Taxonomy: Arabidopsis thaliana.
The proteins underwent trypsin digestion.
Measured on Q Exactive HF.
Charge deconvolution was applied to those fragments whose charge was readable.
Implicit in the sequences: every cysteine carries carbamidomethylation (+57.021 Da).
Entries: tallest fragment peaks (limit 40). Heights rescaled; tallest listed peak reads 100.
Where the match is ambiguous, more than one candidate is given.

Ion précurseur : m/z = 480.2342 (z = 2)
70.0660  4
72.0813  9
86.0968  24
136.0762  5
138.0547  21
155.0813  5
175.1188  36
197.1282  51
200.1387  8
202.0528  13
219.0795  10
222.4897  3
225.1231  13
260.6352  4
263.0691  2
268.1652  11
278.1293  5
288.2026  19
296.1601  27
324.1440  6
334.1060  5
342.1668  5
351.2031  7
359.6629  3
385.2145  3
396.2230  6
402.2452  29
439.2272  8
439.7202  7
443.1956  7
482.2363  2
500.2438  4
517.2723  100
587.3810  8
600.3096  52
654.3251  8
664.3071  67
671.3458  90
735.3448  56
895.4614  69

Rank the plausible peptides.
[Gln->pyro-Glu]-QLAM[Oxidation]DNIR (confidence 0.99)

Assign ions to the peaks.
86.0968 L/I immonium; 175.1188 y1; 197.1282 a2; 219.0795 internal AM[Oxidation]; 225.1231 b2; 263.0691 internal M[Oxidation]D; 268.1652 a3; 288.2026 y2; 296.1601 b3; 324.1440 y5-NH3++; 334.1060 internal AM[Oxidation]D; 359.6629 y6-NH3++; 385.2145 y3-NH3; 402.2452 y3; 443.1956 b4; 500.2438 y4-NH3; 517.2723 y4; 600.3096 y5-CH4SO; 664.3071 y5; 671.3458 y6-CH4SO; 735.3448 y6

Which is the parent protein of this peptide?
Phragmoplastin DRP1A (DRP1A, P42697), residues 380 to 387 (other genes whose proteins hold it: 1).